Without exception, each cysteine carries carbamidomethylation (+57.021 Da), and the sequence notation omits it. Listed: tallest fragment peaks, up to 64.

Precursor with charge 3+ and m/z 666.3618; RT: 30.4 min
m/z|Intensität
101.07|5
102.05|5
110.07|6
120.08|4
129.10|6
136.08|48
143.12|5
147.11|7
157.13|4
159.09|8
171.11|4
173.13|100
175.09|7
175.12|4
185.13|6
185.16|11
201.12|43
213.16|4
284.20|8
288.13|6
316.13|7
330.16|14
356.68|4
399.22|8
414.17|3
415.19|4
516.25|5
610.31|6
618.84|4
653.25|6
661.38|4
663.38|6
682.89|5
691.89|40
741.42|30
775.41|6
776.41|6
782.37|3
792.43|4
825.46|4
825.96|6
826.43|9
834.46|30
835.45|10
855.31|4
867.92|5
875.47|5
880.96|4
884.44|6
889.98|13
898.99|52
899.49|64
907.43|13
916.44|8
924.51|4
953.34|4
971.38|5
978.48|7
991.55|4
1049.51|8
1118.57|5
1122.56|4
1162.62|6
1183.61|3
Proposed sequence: TVEWVGSLVDRHKETLK
Certainty: 90%
Alternative assignments: none close
Modified residues: none; Chemical formula: C89H145N25O27; Precursor error: -5.3 ppm; Matched intensity: 64%; Cleavages seen: 6 of 16; Precursor neutral mass: 1996.064 Da
Peak annotations:
102.05,imm. E
110.07,imm. H
129.10,y(1)-H2O
147.11,y(1)
159.09,imm. W
173.13,a(2)
185.16,internal-LV-CO
201.12,b(2)
213.16,internal-LV
288.13,internal-EW-CO
316.13,internal-EW
330.16,b(3)
516.25,b(4)
663.38,y(11)^2
682.89,y(12)-H2O^2
691.89,y(12)^2
741.42,y(13)^2
825.46,y(14)-H2O^2
825.96,y(14)-H2O^2 M+1
834.46,y(14)^2
889.98,y(15)-H2O^2
898.99,y(15)^2
899.49,y(15)^2 M+1

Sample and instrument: organism=Homo sapiens. Proteins were cut into peptides with trypsin. Fragmentation used: HCD.